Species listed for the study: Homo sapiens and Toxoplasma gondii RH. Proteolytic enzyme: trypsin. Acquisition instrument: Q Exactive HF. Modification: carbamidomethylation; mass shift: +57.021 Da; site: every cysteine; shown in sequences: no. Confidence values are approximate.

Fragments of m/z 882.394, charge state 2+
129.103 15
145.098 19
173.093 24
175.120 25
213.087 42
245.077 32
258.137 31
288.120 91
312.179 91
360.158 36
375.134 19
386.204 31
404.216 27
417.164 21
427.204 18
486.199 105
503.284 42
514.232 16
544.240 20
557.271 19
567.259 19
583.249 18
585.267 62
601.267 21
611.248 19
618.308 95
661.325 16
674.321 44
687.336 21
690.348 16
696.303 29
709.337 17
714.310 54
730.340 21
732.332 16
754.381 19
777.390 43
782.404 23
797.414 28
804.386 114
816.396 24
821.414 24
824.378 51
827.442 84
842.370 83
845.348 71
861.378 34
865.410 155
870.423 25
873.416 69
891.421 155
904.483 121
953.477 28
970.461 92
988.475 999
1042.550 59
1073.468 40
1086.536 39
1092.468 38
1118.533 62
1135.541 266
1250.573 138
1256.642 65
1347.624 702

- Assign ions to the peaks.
  404.216 is y(3), 503.284 is y(4), 618.308 is y(5), 804.386 is y(6), 891.421 is y(7), 988.475 is y(8), 1135.541 is y(9), 1250.573 is y(10), 1347.624 is y(11), 674.321 is y(11)^2+, 173.093 is b(2), 288.120 is b(3), 417.164 is b(4), 129.103 is y(1)-H2O, 386.204 is y(3)-H2O, 873.416 is y(7)-H2O, 970.461 is y(8)-H2O, 145.098 is a(2), 213.087 is int. PD, 245.077 is int. DE, 360.158 is int. PDF, 486.199 is int. PSWD, 544.240 is int. PDFPS, 585.267 is int. PSWDV, 714.310 is int. PSWDVE

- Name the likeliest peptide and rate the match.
  TADEPDFPSWDVEQK
Chance of being right: 99%

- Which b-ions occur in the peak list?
  b2, b3 and b4.

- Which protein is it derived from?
  TPR domain-containing protein (BN1205_050230, A0A0F7UNU7, Toxoplasma gondii), residues 350 to 364 (shared; other genes: 1).

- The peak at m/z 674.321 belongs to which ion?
  You are looking at y(11)^2+ at m/z 674.321, which corresponds to the last 11 residues (PDFPSWDVEQK), charge 2+.